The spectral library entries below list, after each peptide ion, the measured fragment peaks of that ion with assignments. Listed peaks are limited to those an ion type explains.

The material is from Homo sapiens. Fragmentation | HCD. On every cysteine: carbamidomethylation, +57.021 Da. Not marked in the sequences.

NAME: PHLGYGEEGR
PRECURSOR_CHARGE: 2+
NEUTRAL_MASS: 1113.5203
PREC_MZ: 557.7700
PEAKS
- 110.072 | 28 immonium H
- 175.120 | 6 y1
- 232.143 | 8 y2
- 235.119 | 93 b2
- 509.243 | 26 y9 2+
- 547.240 | 7 y5
- 710.305 | 8 y6
- 767.337 | 85 y7
- 880.416 | 100 y8
ID confidence: 0.99